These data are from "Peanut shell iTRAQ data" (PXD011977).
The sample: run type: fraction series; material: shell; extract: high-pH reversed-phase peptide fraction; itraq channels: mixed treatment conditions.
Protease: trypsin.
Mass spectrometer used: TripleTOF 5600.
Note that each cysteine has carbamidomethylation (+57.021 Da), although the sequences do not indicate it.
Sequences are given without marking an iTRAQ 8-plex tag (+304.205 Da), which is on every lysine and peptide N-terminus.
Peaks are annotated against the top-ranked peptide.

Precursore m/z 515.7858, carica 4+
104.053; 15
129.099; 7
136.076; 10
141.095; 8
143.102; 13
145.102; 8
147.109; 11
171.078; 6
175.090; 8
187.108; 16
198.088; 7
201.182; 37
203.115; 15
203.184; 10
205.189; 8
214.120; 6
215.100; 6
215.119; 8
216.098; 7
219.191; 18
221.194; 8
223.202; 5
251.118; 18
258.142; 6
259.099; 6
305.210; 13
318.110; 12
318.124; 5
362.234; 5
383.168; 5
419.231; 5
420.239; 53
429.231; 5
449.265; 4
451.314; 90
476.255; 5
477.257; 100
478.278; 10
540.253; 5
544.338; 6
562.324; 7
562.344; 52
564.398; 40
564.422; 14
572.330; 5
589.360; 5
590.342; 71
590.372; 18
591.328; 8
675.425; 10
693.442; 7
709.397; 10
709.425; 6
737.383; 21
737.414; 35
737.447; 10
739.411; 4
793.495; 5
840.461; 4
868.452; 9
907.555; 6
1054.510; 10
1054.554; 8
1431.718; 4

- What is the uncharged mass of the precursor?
  2059.114 Da, calculated as (m/z − 1.00728) × 4.

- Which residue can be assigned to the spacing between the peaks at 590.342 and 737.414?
  A difference of 147.072 is observed; it matches phenylalanine (F), residue mass 147.068.

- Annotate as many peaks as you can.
  y1 451.314
y2 564.398
y4 793.495
y5 907.555
b1 420.239
b2 477.257
b3 590.342
b4 737.414
b5 868.452
b7 1054.510
y3-NH3 675.425
b3-H2O 572.330
a2 449.265
a3 562.344
internal DV-CO 187.108
internal NT-H2O 198.088
internal VN 214.120
internal DV 215.100
internal NT 216.098
internal MAD 318.110
immonium M 104.053
cleaved tag 305.210

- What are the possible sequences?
  DGLFMADVNTQLK - firm, 99%